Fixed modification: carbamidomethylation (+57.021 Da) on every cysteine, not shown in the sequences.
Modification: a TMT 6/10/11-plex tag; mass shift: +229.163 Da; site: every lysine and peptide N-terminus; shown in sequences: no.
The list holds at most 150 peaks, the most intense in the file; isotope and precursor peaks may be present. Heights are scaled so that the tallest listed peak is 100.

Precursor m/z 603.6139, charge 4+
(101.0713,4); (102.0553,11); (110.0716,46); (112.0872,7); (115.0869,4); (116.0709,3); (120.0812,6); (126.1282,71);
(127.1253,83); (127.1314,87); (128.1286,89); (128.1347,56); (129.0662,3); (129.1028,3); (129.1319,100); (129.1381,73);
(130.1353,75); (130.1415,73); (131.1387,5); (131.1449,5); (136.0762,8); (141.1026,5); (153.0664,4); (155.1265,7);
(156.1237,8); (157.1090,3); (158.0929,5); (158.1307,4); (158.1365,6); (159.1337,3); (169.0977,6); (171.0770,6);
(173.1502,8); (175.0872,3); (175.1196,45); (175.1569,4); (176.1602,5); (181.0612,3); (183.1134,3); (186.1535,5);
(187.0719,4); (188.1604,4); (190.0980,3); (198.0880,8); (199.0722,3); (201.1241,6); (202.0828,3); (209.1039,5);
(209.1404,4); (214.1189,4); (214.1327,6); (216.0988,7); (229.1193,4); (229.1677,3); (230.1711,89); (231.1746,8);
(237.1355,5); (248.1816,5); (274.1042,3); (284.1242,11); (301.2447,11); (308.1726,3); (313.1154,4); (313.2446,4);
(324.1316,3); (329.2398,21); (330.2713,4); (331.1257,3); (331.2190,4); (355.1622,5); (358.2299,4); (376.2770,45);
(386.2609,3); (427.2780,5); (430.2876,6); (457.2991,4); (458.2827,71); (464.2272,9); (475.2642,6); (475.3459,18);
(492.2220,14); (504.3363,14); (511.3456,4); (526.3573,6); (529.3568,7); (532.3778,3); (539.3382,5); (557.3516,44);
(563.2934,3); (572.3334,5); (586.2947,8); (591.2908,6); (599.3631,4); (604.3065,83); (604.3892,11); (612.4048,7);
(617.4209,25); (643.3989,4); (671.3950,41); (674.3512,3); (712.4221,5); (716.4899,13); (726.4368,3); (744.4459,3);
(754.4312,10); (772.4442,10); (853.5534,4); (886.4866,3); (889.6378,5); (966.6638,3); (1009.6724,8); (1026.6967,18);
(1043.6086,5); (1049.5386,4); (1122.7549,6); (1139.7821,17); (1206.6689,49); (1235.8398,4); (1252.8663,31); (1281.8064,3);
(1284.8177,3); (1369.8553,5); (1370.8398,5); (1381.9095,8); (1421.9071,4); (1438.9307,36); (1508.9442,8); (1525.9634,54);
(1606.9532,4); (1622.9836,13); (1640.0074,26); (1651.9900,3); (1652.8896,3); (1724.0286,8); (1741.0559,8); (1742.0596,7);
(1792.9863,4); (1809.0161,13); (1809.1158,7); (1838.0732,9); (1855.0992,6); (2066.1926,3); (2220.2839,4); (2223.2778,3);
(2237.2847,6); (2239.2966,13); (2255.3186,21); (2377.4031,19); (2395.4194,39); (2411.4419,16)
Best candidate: VEVNTNSGEIIHKKR
Certainty: 99%
Molecular formula: C97[13C]12H186N27[15N]3O30; Monoisotopic mass: 2410.4265 Da; Mass error: +0.0 ppm; Share of listed intensity explained: 68%; Cleavages seen: 14 of 14; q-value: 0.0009; Protein match: PH-interacting protein (PHIP, Q8WWQ0); Order not fixed by the main ion series: none
Assignments: 102.06 -> imm E | 110.07 -> imm H | 112.09 -> imm R-17 | 126.13 -> reporter | 127.13 -> reporter | 127.13 -> reporter | 128.13 -> reporter | 128.13 -> reporter | 129.13 -> reporter | 129.14 -> reporter | 130.14 -> reporter | 130.14 -> reporter | 131.14 -> reporter | 131.14 -> reporter | 157.11 -> y1-18 | 158.09 -> y1-17 | 175.12 -> y1 | 187.07 -> GE internal | 198.09 -> NT-18 internal | 201.12 -> EV-28 internal | 202.08 -> NS internal | 214.12 -> VN internal | 216.10 -> NT internal | 229.12 -> EV internal | 230.17 -> tag ion | 231.17 -> tag ion isotope | 274.10 -> SGE internal | 301.24 -> a1 | 329.24 -> b1 | 430.29 -> a2 | 458.28 -> b2 | 529.36 -> a3 | 532.38 -> y2 | 539.34 -> b3-18 | 557.35 -> b3 | 599.36 -> parent-17^4 | 643.40 -> a4 | 671.40 -> b4 | 744.45 -> a5 | 754.43 -> b5-18 | 772.44 -> b5 | 886.49 -> b6 | 889.64 -> y3 | 1009.67 -> y4-17 | 1026.70 -> y4 | 1122.75 -> y5-17 | 1139.78 -> y5 | 1235.84 -> y6-17 | 1252.87 -> y6 | 1381.91 -> y7 | 1421.91 -> y8-17 | 1438.93 -> y8 | 1508.94 -> y9-17 | 1525.96 -> y9 | 1622.98 -> y10-17 | 1640.01 -> y10 | 1724.03 -> y11-17 | 1741.06 -> y11 | 1742.06 -> y11 isotope | 1838.07 -> y12-17 | 1855.10 -> y12 | 2066.19 -> y14-17 | 2411.44 -> parent

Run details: The sample comes from Homo sapiens. Recorded for this sample: strain: iPSC line with NKX2-1 GFP and SFTPC tdTomato reporters; material: iPSC-derived alveolar epithelial type 2 cells; genotype: doxycycline-inducible KRAS G12D in AAVS1; extract: whole proteome; tmt mix: doxycycline vs vehicle. Digestion: trypsin. Data were collected on Q Exactive HF-X. The software merged each recognised isotope cluster into one peak at charge 1.